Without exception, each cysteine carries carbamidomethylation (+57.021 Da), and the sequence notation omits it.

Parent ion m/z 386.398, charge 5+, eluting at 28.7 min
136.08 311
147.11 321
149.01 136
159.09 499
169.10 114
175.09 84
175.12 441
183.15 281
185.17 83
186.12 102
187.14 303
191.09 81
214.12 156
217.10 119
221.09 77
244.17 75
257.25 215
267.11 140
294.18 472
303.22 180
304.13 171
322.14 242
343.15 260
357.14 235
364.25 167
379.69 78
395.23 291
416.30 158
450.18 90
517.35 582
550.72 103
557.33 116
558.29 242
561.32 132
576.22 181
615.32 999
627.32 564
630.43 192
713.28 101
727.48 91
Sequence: HEGHDHWSNTPITIKR (0.99)
Modifications: none
Elemental formula: C84H126N28O25
Calculated mass: 1926.9449 Da
Intensity explained: 34%
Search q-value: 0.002
Measured neutral mass: 1926.954 Da
Order not fixed by the main ion series: H1-E2, G3-D5, S8-N9
Fragment ions: 517.35 -> y(4), 159.09 -> Imm-W, 175.12 -> y(1), 357.14 -> b(6)++, 630.43 -> y(5), 576.22 -> b(5), 303.22 -> y(2), 364.25 -> y(6)++, 416.30 -> y(3), 267.11 -> b(2), 550.72 -> b(9)++, 713.28 -> b(6), 727.48 -> y(6), 450.18 -> b(7)++

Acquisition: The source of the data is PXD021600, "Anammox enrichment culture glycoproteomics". Organisms in this study: Candidatus Kuenenia stuttgartensis and Candidatus Brocadia sapporoensis. Sample conditions: material: enrichment culture biomass. The proteins underwent trypsin digestion. Tandem mass spectra were obtained on Q Exactive by means of HCD fragmentation.